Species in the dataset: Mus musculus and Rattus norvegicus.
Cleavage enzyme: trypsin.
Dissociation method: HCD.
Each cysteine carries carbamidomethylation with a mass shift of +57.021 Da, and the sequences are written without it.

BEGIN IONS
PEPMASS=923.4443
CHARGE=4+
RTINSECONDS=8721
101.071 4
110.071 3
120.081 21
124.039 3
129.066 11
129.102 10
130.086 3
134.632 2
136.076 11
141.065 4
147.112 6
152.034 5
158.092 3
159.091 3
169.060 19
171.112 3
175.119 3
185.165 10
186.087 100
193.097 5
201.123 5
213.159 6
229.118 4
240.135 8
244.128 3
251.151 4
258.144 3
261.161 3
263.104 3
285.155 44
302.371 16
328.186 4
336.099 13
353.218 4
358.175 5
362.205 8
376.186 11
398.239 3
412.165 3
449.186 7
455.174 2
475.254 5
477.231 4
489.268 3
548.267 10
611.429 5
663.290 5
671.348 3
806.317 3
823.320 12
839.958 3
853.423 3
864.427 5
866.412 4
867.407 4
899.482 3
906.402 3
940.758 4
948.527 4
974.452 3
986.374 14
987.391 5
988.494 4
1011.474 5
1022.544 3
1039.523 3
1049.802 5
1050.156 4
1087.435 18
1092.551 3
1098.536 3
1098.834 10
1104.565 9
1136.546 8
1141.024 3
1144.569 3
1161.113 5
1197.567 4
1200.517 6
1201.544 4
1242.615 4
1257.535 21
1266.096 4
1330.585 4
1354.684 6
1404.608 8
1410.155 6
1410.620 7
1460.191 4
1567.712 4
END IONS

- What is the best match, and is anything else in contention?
  - GQVLFDLVCEHLNLLEKDYFGLTYCDADSQK (prob. 0.99)

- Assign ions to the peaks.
  - imm. Q, 101.07
- imm. H, 110.07
- imm. F, 120.08
- y1-H2O, 129.10
- y1-NH3, 130.09
- imm. Y, 136.08
- y1, 147.11
- a2, 158.09
- b2-NH3, 169.06
- internal GL, 171.11
- internal VL-CO, 185.17
- b2, 186.09
- internal DL-CO, 201.12
- internal VL, 213.16
- internal DL, 229.12
- internal KD, 244.13
- internal HL, 251.15
- y2-NH3, 258.14
- internal LF, 261.16
- internal FD, 263.10
- b3, 285.16
- internal DLV, 328.19
- y3, 362.21
- internal LFD, 376.19
- b4, 398.24
- y7++, 412.17
- internal VLFD, 475.25
- y4, 477.23
- internal LFDL, 489.27
- y5, 548.27
- y6, 663.29
- y7, 823.32
- y8, 986.37
- y8 iso1, 987.39
- y9, 1087.44
- y10, 1200.52
- y11, 1257.54
- y12, 1404.61
- y23++, 1410.16

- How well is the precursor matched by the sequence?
  With a calculated m/z of 923.4418, the error comes to +2.7 ppm.

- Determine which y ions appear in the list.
  y1, y3, y4, y5, y6, y7, y8, y9, y10, y11, y12 and y23.

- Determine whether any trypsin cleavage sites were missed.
  1, on the C-terminal side of K17.

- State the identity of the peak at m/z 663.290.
  The ion at m/z 663.290 is y6, corresponding to the last 6 residues (DADSQK), charge 1+.